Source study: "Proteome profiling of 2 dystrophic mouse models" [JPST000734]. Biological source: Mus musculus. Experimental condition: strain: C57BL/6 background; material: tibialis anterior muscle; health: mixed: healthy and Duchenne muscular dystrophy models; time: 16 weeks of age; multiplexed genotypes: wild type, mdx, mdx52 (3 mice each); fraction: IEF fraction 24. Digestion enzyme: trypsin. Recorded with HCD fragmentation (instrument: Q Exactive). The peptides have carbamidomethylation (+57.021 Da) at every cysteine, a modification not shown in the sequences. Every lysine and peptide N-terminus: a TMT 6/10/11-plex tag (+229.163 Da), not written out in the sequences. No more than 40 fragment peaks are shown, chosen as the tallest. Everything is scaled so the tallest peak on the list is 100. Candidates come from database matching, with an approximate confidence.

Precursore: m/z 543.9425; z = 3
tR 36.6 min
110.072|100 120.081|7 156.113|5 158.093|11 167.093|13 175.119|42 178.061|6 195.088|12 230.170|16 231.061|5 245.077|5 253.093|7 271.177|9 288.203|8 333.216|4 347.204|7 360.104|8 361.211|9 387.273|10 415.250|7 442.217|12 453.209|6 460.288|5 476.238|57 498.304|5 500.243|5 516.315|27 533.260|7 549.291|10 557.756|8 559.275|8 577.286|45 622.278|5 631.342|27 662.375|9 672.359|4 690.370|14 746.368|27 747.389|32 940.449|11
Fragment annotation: y1 175.119, y2 288.203, y3 387.273, y4 516.315, y5 631.342, y6 746.368, y7²⁺ 442.217, y8 940.449, b1 361.211, b2 476.238, b3 577.286, b4 690.370, b5 747.389, b7²⁺ 500.243, b8²⁺ 557.756, b9²⁺ 622.278, y1-NH3 158.093, y2-NH3 271.177, y4-H2O 498.304, b3-H2O 559.275, b4-H2O 672.359, a1 333.216, a3 549.291, a4 662.375, internal-GH-CO 167.093, internal-GH 195.088, internal-DD 231.061, internal-DE 245.077, internal-HD 253.093, internal-DDE 360.104, immonium H 110.072, intact tag 230.170
Likeliest peptide: MDTIGHDDEVIR - 0.99
Modified residues: only the fixed ones; Bonds covered: 11 of 11; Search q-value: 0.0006; Source protein: Ubiquitin carboxyl-terminal hydrolase 9X (Usp9x, P70398); Protein positions: 1956-1967; Organism: Mus musculus; Observed mass: 1628.806 Da; Residues the ladder does not order: none